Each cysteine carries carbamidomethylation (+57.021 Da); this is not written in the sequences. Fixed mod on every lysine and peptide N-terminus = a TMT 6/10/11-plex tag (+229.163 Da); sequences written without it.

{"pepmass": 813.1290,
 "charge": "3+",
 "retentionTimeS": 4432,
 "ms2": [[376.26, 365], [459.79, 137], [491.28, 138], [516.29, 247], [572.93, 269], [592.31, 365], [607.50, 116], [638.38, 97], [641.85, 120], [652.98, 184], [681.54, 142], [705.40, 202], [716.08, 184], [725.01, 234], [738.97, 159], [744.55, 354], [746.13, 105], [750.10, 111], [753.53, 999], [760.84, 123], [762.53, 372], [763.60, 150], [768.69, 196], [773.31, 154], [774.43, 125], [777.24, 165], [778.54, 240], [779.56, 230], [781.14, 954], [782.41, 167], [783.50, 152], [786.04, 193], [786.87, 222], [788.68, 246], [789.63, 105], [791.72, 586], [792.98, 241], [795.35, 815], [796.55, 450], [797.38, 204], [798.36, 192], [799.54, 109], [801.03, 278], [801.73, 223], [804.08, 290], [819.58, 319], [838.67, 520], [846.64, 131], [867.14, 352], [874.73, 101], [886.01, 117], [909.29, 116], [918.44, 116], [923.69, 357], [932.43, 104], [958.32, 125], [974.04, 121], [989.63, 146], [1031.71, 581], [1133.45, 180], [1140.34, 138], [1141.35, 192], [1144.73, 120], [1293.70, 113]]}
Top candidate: HRPQVAIICGSGLGGLTDK
Confidence: very high
Mods: only the fixed ones; Calculated mass: 2436.3677 Da; Intensity explained: 46%; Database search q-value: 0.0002; From protein: Purine nucleoside phosphorylase (PNP, P00491); Organism: Homo sapiens; Precursor neutral mass: 2436.365 Da; Order not fixed by the main ion series: H1-R2, P3-A6
Fragment matches:
y1 376.26
b6²⁺ 459.79
y2 491.28
b8²⁺ 572.93
y3 592.31
b9²⁺ 652.98
b10²⁺ 681.54
y4 705.40
b11-H2O²⁺ 716.08
b11²⁺ 725.01
b12-H2O²⁺ or y5-H2O 744.55
b12²⁺ 753.53
y5 762.53
y5+i 763.60
b13-H2O²⁺ 801.03
y6 819.58
b14²⁺ 838.67
b15²⁺ 867.14
b16²⁺ 923.69
y17²⁺ 958.32
b17²⁺ 974.04
y8 989.63
b7 or b18²⁺ 1031.71
b8 1144.73
y11 1293.70

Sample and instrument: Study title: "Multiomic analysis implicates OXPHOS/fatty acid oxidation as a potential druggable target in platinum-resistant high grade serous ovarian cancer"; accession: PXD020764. Sample from Homo sapiens. Conditions of this sample: material: cells; health: high grade serous ovarian cancer; extract: acetyl-lysine peptide enrichment (acetylome); multiplexed conditions: cell line pairs (platinum-sensitive and resistant), carboplatin 8 h, 24 h or vehicle, plus bridge channel. Protease for the digest: trypsin. Instrument = Orbitrap Fusion; fragmentation = CID. Fragment m/z values are accurate only to about 0.5.